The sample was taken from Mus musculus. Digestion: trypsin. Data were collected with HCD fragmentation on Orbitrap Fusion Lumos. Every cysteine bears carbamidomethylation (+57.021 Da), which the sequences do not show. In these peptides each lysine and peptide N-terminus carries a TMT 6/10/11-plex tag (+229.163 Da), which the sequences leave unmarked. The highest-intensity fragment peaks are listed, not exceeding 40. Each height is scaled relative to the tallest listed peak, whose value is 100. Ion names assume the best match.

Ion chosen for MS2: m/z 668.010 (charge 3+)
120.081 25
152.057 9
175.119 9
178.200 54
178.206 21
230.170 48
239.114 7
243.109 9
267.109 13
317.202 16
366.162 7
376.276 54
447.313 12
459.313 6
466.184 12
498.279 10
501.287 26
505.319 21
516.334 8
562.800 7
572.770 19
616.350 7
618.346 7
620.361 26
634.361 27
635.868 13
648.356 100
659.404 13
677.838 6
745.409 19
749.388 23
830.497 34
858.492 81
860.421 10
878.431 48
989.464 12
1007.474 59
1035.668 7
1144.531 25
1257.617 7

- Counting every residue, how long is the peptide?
  Its length is 13 residues.

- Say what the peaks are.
  120.081 [immonium F], 230.170 [intact tag], 239.114 [int HE-CO], 267.109 [int HE], 317.202 [b1], 376.276 [y1], 498.279 [b7²⁺], 501.287 [b3], 505.319 [y2], 562.800 [b8²⁺], 572.770 [y7²⁺], 616.350 [y3-H2O], 620.361 [a4], 634.361 [y3], 648.356 [b4], 677.838 [y9²⁺], 745.409 [b5], 749.388 [y4], 830.497 [a6], 858.492 [b6], 860.421 [y5-H2O], 878.431 [y5], 989.464 [y6-H2O], 1007.474 [y6], 1144.531 [y7], 1257.617 [y8]

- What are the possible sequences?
  SPSFPIHEEDEEK [99%]

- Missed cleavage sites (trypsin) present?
  Missed sites: 0.

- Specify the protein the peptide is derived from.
  E3 ubiquitin-protein ligase MGRN1 (Mgrn1, Q9D074), residues 435 to 447.